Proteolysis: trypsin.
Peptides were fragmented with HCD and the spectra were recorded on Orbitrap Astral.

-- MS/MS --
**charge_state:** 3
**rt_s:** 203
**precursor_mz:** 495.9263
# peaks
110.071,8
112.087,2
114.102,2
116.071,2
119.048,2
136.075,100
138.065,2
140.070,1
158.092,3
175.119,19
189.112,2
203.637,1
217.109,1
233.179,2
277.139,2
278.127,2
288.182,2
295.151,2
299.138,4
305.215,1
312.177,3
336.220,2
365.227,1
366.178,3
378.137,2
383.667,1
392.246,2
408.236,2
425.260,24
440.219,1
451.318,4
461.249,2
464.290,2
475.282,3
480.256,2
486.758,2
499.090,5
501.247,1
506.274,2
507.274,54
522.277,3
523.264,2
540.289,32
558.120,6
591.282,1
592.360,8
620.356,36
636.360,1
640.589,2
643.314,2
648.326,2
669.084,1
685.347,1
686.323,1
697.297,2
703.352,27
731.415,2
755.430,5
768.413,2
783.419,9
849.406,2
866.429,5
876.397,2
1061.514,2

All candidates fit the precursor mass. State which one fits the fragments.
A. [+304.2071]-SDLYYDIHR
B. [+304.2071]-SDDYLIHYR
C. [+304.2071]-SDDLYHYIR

Select A ([+304.2071]-SDLYYDIHR). b and y ions matched: 10 for A, 3 for B and 3 for C.

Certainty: very strong
Fragment annotation:
| m/z | ion |
|---|---|
| 175.119 | y_1 +R |
| 312.177 | y_2 +H |
| 425.260 | y_3 +I |
| 540.289 | y_4 +D |
| 703.352 | y_5 +Y |
| 392.246 | b_1 +[+304.2071]-S |
| 507.274 | b_2 +D |
| 620.356 | b_3 +L |
| 783.419 | b_4 +Y |
| 1061.514 | b_6 +YD |
| 158.092 | y_1-NH3 |
| 295.151 | y_2-NH3 |
| 408.236 | y_3-NH3 |
| 522.277 | y_4-H2O |
| 523.264 | y_4-NH3 |
| 685.347 | y_5-H2O |
| 686.323 | y_5-NH3 |
| 592.360 | a_3 |
| 755.430 | a_4 |
| 366.178 | internal-DIH |
| 440.219 | internal-LYY |
| 110.071 | immonium H |
| 112.087 | immonium R-NH3 |
| 136.075 | immonium Y |
| 305.215 | cleaved tag |